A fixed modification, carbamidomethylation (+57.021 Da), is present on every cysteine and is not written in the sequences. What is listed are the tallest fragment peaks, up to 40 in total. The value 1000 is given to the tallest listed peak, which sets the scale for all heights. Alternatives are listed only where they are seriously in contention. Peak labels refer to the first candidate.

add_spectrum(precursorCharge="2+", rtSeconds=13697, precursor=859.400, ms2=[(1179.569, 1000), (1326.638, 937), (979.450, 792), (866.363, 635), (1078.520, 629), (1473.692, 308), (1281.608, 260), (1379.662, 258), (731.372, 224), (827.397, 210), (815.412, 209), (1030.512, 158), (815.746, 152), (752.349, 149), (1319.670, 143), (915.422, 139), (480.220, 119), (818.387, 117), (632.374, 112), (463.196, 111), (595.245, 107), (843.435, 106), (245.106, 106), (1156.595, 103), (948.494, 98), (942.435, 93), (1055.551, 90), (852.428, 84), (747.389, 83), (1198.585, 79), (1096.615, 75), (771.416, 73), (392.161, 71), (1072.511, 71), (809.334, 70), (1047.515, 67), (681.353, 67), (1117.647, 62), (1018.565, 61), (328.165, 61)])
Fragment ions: y3 +W[Dioxidation]SR 480.220, y4 +D 595.245, y6 +VD 809.334, y7 +G 866.363, y8 +L 979.450, y9 +V 1078.520, y10 +T 1179.569, y11 +F 1326.638, y12 +F 1473.692, b3 +M[Oxidation]PF 392.161, b7 852.428, y3-17 463.196, b3-64 328.165, precursor-64^2 827.397
Peptide: M[Oxidation]PFFTVLGVDDW[Dioxidation]SR
Posterior probability: 85%
Other contenders: nothing close
PTMs: oxidation on M1 and dioxidation on W12
Molecular formula: C78H112N18O24S
Bonds covered: 9 of 13
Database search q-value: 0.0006
Protein's organism: Toxoplasma gondii
Residues the ladder does not order: M1-P2, V9-D10, W12-R14

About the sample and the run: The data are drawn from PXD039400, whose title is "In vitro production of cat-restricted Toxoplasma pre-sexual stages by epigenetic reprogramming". Species listed for the study: Homo sapiens and Toxoplasma gondii RH. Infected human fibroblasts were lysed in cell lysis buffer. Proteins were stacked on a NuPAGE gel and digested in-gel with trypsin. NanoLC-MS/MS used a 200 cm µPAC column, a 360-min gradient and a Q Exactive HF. Recorded for this sample: strain: RH AP2XII-1 mAID / AP2XI-2 mAID; material: infected human foreskin fibroblast cells; genotype: AP2XII-1 and AP2XI-2 conditional double knockdown (auxin-inducible degron); treatment: indole-3-acetic acid (AP2 depletion); time: 48 h; medium: DMEM with 10% fetal bovine serum. For digestion, trypsin was used. The instrument was Q Exactive HF.